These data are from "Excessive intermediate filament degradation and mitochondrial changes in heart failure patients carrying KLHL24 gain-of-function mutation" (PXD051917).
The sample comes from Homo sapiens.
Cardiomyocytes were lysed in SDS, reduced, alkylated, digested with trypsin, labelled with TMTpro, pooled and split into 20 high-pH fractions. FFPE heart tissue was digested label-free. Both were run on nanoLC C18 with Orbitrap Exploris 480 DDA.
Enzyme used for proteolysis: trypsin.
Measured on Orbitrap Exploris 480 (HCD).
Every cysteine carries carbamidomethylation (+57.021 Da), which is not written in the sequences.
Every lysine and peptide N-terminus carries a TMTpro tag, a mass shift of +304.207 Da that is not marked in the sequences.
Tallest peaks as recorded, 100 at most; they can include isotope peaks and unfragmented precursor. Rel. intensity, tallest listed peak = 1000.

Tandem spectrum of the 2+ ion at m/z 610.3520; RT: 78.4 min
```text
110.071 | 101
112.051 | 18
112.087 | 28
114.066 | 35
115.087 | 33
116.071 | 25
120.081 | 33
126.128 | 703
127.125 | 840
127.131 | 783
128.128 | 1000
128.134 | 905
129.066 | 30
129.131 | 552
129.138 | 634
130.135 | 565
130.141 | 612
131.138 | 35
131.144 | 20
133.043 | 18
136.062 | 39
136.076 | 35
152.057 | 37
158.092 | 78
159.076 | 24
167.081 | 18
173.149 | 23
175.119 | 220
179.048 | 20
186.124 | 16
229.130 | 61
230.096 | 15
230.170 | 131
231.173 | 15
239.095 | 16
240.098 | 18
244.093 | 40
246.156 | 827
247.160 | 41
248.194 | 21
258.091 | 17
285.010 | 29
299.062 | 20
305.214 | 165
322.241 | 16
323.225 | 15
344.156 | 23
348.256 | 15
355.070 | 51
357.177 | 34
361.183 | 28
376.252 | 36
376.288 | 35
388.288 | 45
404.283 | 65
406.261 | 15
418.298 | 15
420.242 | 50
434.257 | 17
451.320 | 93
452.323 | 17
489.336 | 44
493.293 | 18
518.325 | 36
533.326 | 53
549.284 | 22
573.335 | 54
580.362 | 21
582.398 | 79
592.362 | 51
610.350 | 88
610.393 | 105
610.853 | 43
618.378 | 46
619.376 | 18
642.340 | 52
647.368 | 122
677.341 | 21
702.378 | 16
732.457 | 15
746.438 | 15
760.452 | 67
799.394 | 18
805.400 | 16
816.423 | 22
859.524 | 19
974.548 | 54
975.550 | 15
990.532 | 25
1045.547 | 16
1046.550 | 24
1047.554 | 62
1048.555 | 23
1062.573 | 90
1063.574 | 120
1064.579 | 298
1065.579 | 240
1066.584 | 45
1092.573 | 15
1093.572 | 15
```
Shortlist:
* VNELVDAR, very strong
Monoisotopic mass: 1218.6893 Da
Share of listed intensity explained: 76%
Bond coverage: 7 of 7
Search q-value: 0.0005
Species: Homo sapiens
What each peak is: imm(R-NH3) at 112.087; reporter at 126.128; reporter at 127.125; reporter at 127.131; reporter at 128.128; reporter at 128.134; reporter at 129.131; reporter at 129.138; reporter at 130.135; reporter at 130.141; reporter at 131.138; reporter at 131.144; y1-NH3+ at 158.092; y1+ at 175.119; y2-NH3+ at 229.130; y2+ at 246.156; y2+ iso1 at 247.160; tag ion at 305.214; y3-NH3+ at 344.156; int(NEL) at 357.177; y3+ at 361.183; a1+ at 376.288; b1+ at 404.283; b2+ at 518.325; y5+ at 573.335; precursor++ at 610.350; precursor++ iso1 at 610.853; b3+ at 647.368; y6+ at 702.378; a4+ at 732.457; b4+ at 760.452; y7-NH3+ at 799.394; y7+ at 816.423; b5+ at 859.524; b6+ at 974.548; b6+ iso1 at 975.550